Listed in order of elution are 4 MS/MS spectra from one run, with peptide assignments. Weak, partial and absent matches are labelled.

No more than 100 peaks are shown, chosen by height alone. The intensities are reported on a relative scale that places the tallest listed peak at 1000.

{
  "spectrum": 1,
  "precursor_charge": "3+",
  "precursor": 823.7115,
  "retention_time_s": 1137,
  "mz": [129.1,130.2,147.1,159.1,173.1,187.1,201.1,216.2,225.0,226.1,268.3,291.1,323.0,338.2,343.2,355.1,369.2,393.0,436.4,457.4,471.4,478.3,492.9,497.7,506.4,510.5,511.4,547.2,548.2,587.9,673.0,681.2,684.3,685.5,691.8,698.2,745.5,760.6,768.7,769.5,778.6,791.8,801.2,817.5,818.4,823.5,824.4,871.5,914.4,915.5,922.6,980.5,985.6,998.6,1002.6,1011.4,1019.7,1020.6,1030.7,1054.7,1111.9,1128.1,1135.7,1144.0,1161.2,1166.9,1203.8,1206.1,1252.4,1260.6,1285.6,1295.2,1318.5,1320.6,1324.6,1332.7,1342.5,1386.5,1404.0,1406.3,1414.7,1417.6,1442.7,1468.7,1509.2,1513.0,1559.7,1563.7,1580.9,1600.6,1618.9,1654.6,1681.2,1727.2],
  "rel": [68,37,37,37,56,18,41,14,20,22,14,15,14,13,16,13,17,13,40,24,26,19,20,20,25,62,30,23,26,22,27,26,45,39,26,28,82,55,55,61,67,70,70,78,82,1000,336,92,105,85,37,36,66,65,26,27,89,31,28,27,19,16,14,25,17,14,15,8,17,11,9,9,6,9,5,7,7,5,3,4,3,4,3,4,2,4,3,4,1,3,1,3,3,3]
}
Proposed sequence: unknown

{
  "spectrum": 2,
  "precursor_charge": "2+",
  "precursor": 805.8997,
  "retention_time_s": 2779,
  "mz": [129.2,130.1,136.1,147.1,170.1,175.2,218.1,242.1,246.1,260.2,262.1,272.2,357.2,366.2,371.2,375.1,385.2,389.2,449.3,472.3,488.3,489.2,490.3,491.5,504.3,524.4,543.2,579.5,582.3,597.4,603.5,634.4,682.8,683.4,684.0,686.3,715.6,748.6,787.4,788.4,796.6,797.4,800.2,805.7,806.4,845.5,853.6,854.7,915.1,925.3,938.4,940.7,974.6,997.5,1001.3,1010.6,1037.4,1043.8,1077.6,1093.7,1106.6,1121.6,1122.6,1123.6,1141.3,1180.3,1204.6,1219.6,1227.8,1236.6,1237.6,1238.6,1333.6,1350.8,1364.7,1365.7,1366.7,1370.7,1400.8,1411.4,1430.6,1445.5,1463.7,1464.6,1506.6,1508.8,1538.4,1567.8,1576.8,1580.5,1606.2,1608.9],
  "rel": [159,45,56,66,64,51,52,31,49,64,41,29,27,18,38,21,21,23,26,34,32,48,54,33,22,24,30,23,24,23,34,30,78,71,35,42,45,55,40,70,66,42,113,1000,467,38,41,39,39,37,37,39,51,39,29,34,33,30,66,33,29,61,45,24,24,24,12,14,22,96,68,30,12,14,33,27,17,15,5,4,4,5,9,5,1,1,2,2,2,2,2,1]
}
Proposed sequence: NMKDFENQITELK selected as M+1
P(correct): 99%
Formula: C69H112N18O24S
Intensity explained: 29%
Bond coverage: 12 of 12
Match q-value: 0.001
Taxon: Mus musculus
What each peak is: y(1)-18 (129.2) | y(1) (147.1) | a(2) (218.1) | y(2)-18 (242.1) | b(2) (246.1) | y(2) (260.2) | b(3)-17 (357.2) | y(6)(2+) (366.2) | y(3)-18 (371.2) | y(3) (389.2) | b(4) (489.2) | y(4) (490.3) | b(8)(2+) (504.3) | y(5) (603.5) | y(11)(2+) (682.8) | y(12)(2+) (748.6) | prec-18(2+) (796.6) | y(7) (845.5) | y(8) (974.6) | y(9) (1121.6) | y(9) iso1 (1122.6) | b(10)-17 (1204.6) | y(10)-17 (1219.6) | y(10) (1236.6) | y(10) iso1 (1237.6) | b(11)-17 (1333.6) | y(11) (1364.7) | y(11) iso1 (1365.7) | b(12)-18 (1445.5) | b(12) (1463.7) | b(12) iso1 (1464.6)

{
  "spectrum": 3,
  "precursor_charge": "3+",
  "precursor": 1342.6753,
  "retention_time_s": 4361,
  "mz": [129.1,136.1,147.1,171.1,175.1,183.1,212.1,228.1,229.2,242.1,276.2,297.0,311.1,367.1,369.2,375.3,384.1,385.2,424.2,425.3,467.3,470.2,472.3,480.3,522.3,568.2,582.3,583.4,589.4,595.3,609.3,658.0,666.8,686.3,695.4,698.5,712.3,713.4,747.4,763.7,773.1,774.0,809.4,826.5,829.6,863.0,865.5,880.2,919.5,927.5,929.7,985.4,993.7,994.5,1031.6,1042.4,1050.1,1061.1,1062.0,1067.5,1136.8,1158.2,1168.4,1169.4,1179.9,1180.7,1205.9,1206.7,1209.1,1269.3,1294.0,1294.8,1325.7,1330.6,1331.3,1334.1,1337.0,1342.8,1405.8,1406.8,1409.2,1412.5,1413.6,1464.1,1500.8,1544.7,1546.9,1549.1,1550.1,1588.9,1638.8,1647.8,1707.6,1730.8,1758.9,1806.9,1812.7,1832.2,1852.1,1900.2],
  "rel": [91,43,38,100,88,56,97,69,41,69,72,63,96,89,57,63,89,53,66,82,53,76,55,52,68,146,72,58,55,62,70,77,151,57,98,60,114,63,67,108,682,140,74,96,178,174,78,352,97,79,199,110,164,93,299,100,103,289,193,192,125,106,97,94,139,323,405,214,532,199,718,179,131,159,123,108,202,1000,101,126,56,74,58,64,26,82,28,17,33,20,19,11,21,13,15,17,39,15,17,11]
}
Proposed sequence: INSSPNVNTTASGVEDLN[+0.9840]IIQVTIPDDDNERLSKVEK
P(correct): 55%
Next best: INSSPNVNTTASGVEDLNIIQ[+0.9840]VTIPDDDNERLSKVEK 25%; something else 20%
The site of the modification is ambiguous.
What each peak is, taking the likeliest candidate: y(1)-18 (129.1) | y(1) (147.1) | b(2) (228.1) | y(2) (276.2) | y(3) (375.3) | b(4)-18 (384.1) | b(6)-18 (595.3) | y(10)(2+) (609.3) | y(11)(2+) (666.8) | b(7)-17 (695.4) | b(7) (712.3) | b(7) iso1 (713.4) | y(13)(2+) (773.1) | b(8)-17 (809.4) | b(8) (826.5) | y(14)(2+) (829.6) | y(15)(2+) (880.2) | b(9) (927.5) | y(16)(2+) (929.7) | y(17)(2+) (993.7) | y(18)(2+) (1050.1) | y(33)(3+) (1209.1) | y(22)-18(2+) (1269.3) | b(36)(3+) (1294.0) | b(14)-17 (1325.7) | prec-18(3+) (1337.0) | y(26)(2+) (1464.1) | y(13) (1544.7) | y(28)(2+) (1550.1) | y(31)(2+) (1707.6) | y(15) (1758.9)

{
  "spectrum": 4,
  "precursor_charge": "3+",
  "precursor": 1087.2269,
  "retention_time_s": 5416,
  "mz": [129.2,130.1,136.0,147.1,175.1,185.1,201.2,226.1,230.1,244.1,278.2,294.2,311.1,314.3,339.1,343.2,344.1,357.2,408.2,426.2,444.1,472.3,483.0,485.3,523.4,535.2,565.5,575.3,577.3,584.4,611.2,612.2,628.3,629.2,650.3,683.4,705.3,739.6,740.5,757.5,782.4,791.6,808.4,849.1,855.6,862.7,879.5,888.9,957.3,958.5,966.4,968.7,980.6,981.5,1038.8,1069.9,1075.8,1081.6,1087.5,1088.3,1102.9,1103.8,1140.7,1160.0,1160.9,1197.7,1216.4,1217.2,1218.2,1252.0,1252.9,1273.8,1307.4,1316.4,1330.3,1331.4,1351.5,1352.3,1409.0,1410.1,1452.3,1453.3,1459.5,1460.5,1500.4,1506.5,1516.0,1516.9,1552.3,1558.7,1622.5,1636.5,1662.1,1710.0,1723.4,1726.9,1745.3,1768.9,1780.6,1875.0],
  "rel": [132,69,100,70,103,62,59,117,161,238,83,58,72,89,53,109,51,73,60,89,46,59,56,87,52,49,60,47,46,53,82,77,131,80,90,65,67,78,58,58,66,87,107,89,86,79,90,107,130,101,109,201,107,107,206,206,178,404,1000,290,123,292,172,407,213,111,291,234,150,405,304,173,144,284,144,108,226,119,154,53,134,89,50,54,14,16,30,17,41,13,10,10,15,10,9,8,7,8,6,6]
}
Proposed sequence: ENISNAQALLEYHLSYLQ[+0.9840]EVEQLRLER
P(correct): 45%
Next best: ENISNAQALLEYHLSYLQEVEQ[+0.9840]LRLER 35%; something else 20%
The site of the modification is ambiguous.
What each peak is, taking the likeliest candidate: Imm-Y (136.0) | y(1) (175.1) | b(2)-18 (226.1) | b(2) (244.1) | b(3)-18 (339.1) | b(3) (357.2) | b(4)-18 (426.2) | b(4) (444.1) | y(7)(2+) (472.3) | b(6)-18 (611.2) | b(7) (757.5) | y(14)(2+) (888.9) | y(15)(2+) (957.3) | y(24)(3+) (968.7) | b(17)(2+) (980.6) | y(16)(2+) (1038.8) | prec-18(3+) (1081.6) | y(17)(2+) (1103.8) | y(18)(2+) (1160.0) | y(19)(2+) (1216.4) | y(20)(2+) (1252.0) | y(21)(2+) (1316.4) | y(22)(2+) (1351.5) | y(23)(2+) (1409.0) | y(24)(2+) (1452.3) | y(12)-18 (1558.7)

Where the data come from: Sample from Mus musculus. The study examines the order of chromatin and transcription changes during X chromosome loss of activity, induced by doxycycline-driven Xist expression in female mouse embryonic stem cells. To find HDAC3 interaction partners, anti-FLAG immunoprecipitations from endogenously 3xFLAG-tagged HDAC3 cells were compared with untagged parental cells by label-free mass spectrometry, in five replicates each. Sample details: strain: TX1072 female embryonic stem cell line or derived clone; material: embryonic stem cell nuclear extract; extract: anti-FLAG immunoprecipitation, on-bead digest. The proteins underwent trypsin digestion. Recorded with HCD fragmentation (instrument: Orbitrap Fusion). Fragment m/z values are accurate only to about 0.5.